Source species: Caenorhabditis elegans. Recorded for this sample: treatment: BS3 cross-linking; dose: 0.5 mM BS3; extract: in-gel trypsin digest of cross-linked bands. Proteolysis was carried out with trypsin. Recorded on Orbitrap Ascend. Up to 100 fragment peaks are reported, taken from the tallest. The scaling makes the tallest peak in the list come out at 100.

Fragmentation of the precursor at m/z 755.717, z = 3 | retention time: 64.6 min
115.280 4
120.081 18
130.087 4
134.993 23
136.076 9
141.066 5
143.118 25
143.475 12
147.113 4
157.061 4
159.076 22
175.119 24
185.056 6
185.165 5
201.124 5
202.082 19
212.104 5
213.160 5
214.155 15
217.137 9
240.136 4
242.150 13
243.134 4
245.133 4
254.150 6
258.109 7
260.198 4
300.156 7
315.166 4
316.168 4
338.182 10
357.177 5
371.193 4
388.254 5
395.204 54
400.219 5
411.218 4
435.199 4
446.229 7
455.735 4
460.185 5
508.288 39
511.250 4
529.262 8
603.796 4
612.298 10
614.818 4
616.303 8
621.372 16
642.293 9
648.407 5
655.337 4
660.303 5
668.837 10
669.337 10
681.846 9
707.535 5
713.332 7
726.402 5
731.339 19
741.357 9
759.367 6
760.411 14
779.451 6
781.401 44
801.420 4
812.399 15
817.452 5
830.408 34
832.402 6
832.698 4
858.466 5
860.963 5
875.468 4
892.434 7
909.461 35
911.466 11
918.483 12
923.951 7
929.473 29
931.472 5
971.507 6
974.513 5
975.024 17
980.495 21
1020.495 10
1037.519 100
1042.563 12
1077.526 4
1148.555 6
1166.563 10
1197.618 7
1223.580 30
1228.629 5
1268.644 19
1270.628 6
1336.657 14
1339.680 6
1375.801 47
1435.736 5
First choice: ASIQEMAVVLE(cam)GAQC(cam)IIGYR (confidence 90%)
Modifications: carbamidomethylation on E11 and carbamidomethylation on C15; Calculated mass: 2264.1293 Da; Bonds covered: 17 of 19; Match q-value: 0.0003; Source protein: Condensin complex subunit dpy-26 (dpy-26, G5EGE9); Species: Caenorhabditis elegans; Order taken from the database: A1-S2, I3-Q4
Labelled peaks: {"y9": 1037.519, "y3": 395.204, "y6": 781.401, "y4": 508.288, "y7": 909.461, "b8": 830.408, "y10": 1223.580, "b9": 929.473, "y1": 175.119, "b2": 159.076, "y8": 980.495, "b7": 731.339, "y5": 621.372, "int(IQ-CO)": 214.155, "b8-H2O": 812.399, "y11": 1336.657, "int(IQ)": 242.150, "b10": 1042.563, "b9-H2O": 911.466, "y11++ M+1": 669.337, "y2": 338.182, "y10++": 612.298, "y11++": 668.837, "y9-NH3": 1020.495, "Y immonium": 136.076, "b6-H2O": 642.293, "b5": 529.262, "int(QE)": 258.109, "b7-H2O": 713.332, "y7-NH3": 892.434, "int(LE(cam))": 300.156, "b3-H2O": 254.150, "int(SI)": 201.124, "int(LE(cam)G)": 357.177, "y12": 1435.736, "b6": 660.303, "b4": 400.219, "int(VL)": 213.160, "b2-H2O": 141.066, "int(VL-CO)": 185.165, "b11": 1228.629, "int(QEMA)": 460.185, "int(IQE)": 371.193, "b5-H2O": 511.250}